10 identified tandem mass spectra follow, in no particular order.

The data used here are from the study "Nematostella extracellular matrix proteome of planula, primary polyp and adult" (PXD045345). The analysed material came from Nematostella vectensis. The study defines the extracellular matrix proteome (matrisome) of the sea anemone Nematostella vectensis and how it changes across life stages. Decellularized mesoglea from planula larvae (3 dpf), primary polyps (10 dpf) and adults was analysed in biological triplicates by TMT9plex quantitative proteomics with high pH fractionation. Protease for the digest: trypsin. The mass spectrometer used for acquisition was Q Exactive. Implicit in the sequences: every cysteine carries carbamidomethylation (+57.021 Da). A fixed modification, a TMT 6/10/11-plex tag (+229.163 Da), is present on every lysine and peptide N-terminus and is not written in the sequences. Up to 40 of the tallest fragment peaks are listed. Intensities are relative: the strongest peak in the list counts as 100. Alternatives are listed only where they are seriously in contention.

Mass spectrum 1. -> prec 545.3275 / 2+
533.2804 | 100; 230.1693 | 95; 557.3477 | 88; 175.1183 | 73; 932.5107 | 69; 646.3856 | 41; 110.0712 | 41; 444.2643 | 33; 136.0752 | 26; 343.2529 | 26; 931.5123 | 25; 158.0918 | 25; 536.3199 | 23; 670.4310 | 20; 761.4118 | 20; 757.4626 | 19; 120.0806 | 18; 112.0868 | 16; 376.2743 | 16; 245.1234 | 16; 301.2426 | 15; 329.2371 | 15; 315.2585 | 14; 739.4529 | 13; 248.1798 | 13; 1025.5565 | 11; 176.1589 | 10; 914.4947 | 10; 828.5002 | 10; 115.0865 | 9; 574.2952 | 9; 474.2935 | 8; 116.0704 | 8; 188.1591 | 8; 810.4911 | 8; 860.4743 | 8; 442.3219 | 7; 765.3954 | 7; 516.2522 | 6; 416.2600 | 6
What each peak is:
y1 +R 175.12
y6 646.39
y7 +D 761.41
b1 +V 329.24
b2 +D 444.26
b3 +L 557.35
b4 +L 670.43
b5 +S 757.46
b6 +A 828.50
y1-NH3 158.09
y2-NH3 245.12
b5-H2O 739.45
b6-H2O 810.49
a1 301.24
precursor-H2O++ 536.32
Imm-R-NH3 112.09
cleaved tag 230.17
Hits: {"VDLLSASR": 0.99}
Modifications: only the fixed ones | Taxon: Nematostella vectensis | Neutral mass: 1088.640 Da

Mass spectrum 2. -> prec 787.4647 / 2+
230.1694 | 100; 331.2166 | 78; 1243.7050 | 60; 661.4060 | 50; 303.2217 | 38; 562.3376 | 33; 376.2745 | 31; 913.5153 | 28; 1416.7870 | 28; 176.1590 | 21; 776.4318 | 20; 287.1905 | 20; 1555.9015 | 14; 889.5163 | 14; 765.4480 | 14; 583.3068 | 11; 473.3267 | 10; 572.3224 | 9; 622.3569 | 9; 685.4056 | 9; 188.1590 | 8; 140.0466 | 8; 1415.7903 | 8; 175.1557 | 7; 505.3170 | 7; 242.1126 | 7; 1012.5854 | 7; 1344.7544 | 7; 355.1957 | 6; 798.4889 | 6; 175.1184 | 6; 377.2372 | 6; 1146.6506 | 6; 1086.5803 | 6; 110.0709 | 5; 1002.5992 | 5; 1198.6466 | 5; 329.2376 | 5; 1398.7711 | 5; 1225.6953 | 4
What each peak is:
y1 +K 376.27
y2 +E 505.32
y3 +G 562.34
y4 +V 661.41
y5 +D 776.43
y6 +L 889.52
y7 +L 1002.60
y9 +GS 1146.65
y10 +P 1243.71
y10++ 622.36
b1 +T 331.22
b4 +PGS 572.32
b5 +L 685.41
b6 +L 798.49
b7 +D 913.52
b8 +V 1012.59
b10 +GE 1198.65
y10-H2O 1225.70
a1 303.22
internal PGS 242.11
internal PGSL 355.20
internal PGSLLD 583.31
cleaved tag 230.17
Hits: {"TPGSLLDVGEK": 0.99}
Modifications: only the fixed ones | Taxon: Nematostella vectensis | Neutral mass: 1572.915 Da

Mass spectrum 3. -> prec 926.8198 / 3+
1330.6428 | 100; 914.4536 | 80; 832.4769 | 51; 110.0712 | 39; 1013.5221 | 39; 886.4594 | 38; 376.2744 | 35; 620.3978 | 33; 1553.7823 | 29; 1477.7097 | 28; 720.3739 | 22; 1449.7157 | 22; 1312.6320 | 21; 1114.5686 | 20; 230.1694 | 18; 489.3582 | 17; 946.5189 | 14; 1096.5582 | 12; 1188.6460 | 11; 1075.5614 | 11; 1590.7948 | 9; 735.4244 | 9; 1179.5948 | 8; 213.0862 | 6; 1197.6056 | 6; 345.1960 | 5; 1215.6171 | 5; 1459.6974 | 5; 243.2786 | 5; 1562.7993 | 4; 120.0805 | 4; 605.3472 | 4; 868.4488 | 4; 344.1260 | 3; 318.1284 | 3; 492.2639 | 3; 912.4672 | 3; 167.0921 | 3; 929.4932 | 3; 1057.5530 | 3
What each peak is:
y1 +K 376.27
y2 +L 489.36
y3 +M 620.40
y4 +D 735.42
y5 +P 832.48
y6 +N 946.52
y7 +E 1075.56
y8 +L 1188.65
b1 +D 345.20
b2 +F 492.26
b3 +L 605.35
b4 +D 720.37
b6 +GH 914.45
b7 +V 1013.52
b8 +T 1114.57
b9 +T 1215.62
b10 +D 1330.64
b11 +F 1477.71
b12 +I 1590.79
y6-NH3 929.49
y7-H2O 1057.55
b8-H2O 1096.56
b9-H2O 1197.61
b10-H2O 1312.63
b11-H2O 1459.70
a6 886.46
a11 1449.72
a12 1562.80
internal PD 213.09
internal TTD 318.13
internal PDM 344.13
Imm-H 110.07
Imm-F 120.08
cleaved tag 230.17
Hits: {"DFLDGHVTTDFILENPDMLK": 0.99}
Modifications: only the fixed ones | Taxon: Nematostella vectensis | Neutral mass: 2777.438 Da

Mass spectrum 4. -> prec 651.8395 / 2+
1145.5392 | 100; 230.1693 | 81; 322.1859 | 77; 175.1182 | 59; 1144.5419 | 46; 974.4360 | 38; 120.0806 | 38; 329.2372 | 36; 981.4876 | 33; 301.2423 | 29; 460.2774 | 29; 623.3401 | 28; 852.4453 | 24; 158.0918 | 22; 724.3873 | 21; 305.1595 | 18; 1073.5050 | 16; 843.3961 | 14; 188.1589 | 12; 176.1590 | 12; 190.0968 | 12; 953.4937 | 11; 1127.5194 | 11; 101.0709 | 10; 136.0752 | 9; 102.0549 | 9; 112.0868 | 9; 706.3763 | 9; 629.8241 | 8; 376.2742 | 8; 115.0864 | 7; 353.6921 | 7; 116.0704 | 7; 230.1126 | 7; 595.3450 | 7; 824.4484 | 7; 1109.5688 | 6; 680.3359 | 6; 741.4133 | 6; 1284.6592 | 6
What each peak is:
y1 +R 175.12
y2 +F 322.19
y5 +TQE 680.34
y6 +Y 843.40
y7 +M 974.44
b1 +V 329.24
b2 +M 460.28
b3 +Y 623.34
b4 +T 724.39
b5 +Q 852.45
b6 +E 981.49
y1-NH3 158.09
y2-NH3 305.16
b4-H2O 706.38
a1 301.24
a3 595.35
a5 824.45
a6 953.49
internal TQ 230.11
Imm-Q 101.07
Imm-E 102.05
Imm-R-NH3 112.09
Imm-F 120.08
Imm-Y 136.08
cleaved tag 230.17
Hits: {"VMYTQEFR": 0.99}
Modifications: only the fixed ones | Taxon: Nematostella vectensis | Neutral mass: 1301.664 Da

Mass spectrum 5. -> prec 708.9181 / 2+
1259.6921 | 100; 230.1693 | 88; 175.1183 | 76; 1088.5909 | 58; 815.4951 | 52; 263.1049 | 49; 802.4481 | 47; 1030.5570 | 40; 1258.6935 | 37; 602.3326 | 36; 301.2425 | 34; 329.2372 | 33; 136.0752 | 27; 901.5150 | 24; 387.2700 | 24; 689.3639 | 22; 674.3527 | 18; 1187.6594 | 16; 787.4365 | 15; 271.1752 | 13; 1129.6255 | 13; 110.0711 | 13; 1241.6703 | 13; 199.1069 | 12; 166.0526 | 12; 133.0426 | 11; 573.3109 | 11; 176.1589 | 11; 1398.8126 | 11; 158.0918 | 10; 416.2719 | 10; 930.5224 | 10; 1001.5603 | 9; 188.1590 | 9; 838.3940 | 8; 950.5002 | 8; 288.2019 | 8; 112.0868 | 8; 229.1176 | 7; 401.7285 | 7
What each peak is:
y1 +R 175.12
y2 +L 288.20
y3 +V 387.27
y7 815.50
y8 +D 930.52
y9 +A 1001.56
y10 +S 1088.59
b1 +V 329.24
b2 +S 416.27
b4 +AD 602.33
b5 +S 689.36
b6 +L 802.45
b7 +V 901.52
b8 +E 1030.56
b9 +V 1129.63
y1-NH3 158.09
y2-NH3 271.18
a1 301.24
internal VE 229.12
Imm-R-NH3 112.09
cleaved tag 230.17
Hits: {"VSADSLVEVLR": 0.99}
Modifications: only the fixed ones | Neutral mass: 1415.822 Da

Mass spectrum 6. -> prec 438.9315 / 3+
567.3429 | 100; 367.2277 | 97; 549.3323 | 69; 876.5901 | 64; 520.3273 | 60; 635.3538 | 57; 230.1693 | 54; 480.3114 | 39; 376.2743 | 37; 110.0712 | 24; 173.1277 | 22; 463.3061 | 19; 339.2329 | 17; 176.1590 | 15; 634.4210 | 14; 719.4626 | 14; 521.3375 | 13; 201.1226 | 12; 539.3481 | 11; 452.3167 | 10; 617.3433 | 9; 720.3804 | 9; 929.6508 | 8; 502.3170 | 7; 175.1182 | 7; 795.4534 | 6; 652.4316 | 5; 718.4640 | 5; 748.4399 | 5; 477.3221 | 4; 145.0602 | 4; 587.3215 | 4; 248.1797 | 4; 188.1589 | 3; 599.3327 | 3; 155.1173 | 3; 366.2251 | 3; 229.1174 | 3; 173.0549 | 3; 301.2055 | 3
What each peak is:
y1 +K 376.27
y2 +S 463.31
y3 +G 520.33
y4 +D 635.35
y5 +I 748.44
b1 +H 367.23
b2 +L 480.31
b3 +S 567.34
b5 +ID 795.45
y3-H2O 502.32
y4-H2O 617.34
b3-H2O 549.33
a1 339.23
a2 452.32
a3 539.35
internal GS 145.06
internal DG 173.05
internal LS-CO 173.13
internal LS 201.12
internal ID 229.12
Imm-H 110.07
cleaved tag 230.17
Hits: {"HLSIDGSK": 0.99}
Modifications: only the fixed ones | Taxon: Nematostella vectensis | Neutral mass: 1313.773 Da

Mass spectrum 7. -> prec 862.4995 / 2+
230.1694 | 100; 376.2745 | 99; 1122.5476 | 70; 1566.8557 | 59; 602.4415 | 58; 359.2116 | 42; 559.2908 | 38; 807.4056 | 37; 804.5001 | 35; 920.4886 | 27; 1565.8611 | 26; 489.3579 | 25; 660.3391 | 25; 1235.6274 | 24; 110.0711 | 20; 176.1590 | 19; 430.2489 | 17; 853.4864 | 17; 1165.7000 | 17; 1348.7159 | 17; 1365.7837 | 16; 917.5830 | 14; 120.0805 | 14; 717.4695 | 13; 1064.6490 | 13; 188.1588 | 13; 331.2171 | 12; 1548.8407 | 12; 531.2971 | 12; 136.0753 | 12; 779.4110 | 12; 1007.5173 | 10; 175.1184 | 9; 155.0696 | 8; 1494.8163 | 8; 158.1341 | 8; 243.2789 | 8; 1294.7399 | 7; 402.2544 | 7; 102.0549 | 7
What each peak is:
y1 +K 376.27
y2 +I 489.36
y3 +L 602.44
y4 +D 717.47
y5 +S 804.50
y6 +I 917.58
y7 +F 1064.65
y8 +T 1165.70
y9 +E 1294.74
y10 +A 1365.78
b1 +E 359.21
b2 +A 430.25
b3 +E 559.29
b4 +T 660.34
b5 +F 807.41
b6 +I 920.49
b7 +S 1007.52
b8 +D 1122.55
b9 +L 1235.63
b10 +I 1348.72
a1 331.22
a2 402.25
a3 531.30
a5 779.41
precursor-H2O++ 853.49
Imm-E 102.05
Imm-F 120.08
cleaved tag 230.17
Hits: {"EAETFISDLIK": 0.99}
Modifications: only the fixed ones | Taxon: Nematostella vectensis | Neutral mass: 1722.984 Da

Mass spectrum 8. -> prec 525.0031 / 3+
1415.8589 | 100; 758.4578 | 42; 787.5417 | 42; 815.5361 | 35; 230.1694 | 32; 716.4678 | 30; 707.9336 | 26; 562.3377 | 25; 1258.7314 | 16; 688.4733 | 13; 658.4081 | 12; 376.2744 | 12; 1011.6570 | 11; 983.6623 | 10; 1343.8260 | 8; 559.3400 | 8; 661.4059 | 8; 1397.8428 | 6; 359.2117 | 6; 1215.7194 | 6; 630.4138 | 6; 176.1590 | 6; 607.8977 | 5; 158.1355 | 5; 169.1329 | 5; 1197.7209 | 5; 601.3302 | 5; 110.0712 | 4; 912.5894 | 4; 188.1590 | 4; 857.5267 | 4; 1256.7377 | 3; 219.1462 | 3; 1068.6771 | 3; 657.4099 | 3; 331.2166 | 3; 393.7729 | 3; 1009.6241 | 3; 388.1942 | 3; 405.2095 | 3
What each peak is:
y1 +K 376.27
y3 +GE 562.34
y4 +V 661.41
y5 +P 758.46
y6 +V 857.53
y7++ +K 607.90
b1 +E 359.21
b2 +K 716.47
b3 +V 815.54
b4 +P 912.59
b5 +V 1011.66
b6 +G 1068.68
b7 +E 1197.72
a1 331.22
a2 688.47
a3 787.54
a5 983.66
cleaved tag 230.17
Hits: {"EKVPVGEK": 0.99}
Modifications: only the fixed ones | Taxon: Nematostella vectensis | Neutral mass: 1571.987 Da

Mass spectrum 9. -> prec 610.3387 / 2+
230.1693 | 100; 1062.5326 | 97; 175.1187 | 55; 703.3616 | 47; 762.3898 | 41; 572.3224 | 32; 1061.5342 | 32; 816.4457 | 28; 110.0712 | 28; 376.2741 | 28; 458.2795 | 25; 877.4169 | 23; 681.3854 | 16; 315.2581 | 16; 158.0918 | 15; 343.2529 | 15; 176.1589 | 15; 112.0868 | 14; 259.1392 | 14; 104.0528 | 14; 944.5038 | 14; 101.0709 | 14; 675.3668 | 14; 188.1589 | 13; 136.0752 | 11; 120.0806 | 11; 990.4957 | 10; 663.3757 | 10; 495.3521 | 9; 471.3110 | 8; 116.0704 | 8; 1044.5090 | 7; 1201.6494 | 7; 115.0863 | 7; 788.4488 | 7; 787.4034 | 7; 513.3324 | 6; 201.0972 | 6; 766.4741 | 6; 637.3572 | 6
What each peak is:
y1 +R 175.12
y6 762.39
y7 +D 877.42
b1 +I 343.25
b2 +D 458.28
b3 +N 572.32
b4 +M 703.36
b5 +L 816.45
b6 +Q 944.50
y1-NH3 158.09
y2-NH3 259.14
a1 315.26
a4 675.37
a5 788.45
Imm-Q 101.07
Imm-M 104.05
Imm-R-NH3 112.09
cleaved tag 230.17
Hits: {"IDNMLQTR": 0.99}
Modifications: only the fixed ones | Taxon: Nematostella vectensis | Neutral mass: 1218.663 Da

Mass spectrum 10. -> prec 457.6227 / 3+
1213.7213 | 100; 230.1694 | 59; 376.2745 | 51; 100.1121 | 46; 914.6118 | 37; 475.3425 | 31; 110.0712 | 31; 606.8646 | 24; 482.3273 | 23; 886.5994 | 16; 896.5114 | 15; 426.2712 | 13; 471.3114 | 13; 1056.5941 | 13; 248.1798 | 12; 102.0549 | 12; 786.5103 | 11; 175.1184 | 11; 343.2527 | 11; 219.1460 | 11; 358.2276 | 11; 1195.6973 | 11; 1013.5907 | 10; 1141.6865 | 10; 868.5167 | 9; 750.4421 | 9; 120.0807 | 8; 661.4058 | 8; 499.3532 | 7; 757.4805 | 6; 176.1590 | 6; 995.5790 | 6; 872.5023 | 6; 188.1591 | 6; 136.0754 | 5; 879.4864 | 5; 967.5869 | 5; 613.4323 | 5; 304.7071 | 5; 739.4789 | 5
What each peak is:
y1 +K 376.27
y2 +V 475.34
y4 +GE 661.41
y6 +PN 872.50
b1 +I 343.25
b2 +R 499.35
b6 896.51
b7 +V 995.58
b2-NH3 482.33
b5-NH3 750.44
b6-NH3 879.49
a6 868.52
a7 967.59
Imm-E 102.05
cleaved tag 230.17
Hits: {"IRPNGEVK": 0.99}
Modifications: only the fixed ones | Taxon: Nematostella vectensis | Neutral mass: 1369.846 Da